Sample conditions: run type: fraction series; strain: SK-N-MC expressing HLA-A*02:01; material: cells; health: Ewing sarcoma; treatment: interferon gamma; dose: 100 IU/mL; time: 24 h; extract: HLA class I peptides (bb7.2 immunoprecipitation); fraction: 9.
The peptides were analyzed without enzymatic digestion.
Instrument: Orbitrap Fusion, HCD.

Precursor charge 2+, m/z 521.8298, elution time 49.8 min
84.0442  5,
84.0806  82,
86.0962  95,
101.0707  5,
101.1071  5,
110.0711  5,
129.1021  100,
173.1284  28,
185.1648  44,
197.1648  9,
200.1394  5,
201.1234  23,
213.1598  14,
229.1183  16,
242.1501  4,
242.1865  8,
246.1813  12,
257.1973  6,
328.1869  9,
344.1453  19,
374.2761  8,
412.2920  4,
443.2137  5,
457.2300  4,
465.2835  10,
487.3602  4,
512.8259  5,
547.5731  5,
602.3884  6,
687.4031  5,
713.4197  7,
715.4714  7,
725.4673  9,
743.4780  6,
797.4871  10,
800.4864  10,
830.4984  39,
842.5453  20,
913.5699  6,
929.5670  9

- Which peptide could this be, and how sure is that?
  IVDIDIKKV
Match probability: 99%

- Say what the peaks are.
  y2 +KV (246.1813); y3 +K (374.2761); y4 +I (487.3602); y5 +D (602.3884); y6 +I (715.4714); y7 +D (830.4984); y8 +V (929.5670); y8++ (465.2835); b2 +IV (213.1598); b3 +D (328.1869); a2 (185.1648); p-H2O++ (512.8259); internal DI-CO (201.1234); internal DI (229.1183); internal IK (242.1865); internal KK (257.1973); internal DID (344.1453); internal VDID (443.2137); internal DIDI (457.2300); immonium K-NH3 (84.0806); immonium L/I (86.0962); immonium K (101.1071)

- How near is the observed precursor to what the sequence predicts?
  With a calculated m/z of 521.8290, the error comes to +1.6 ppm.

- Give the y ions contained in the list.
  y2, y3, y4, y5, y6, y7 and y8.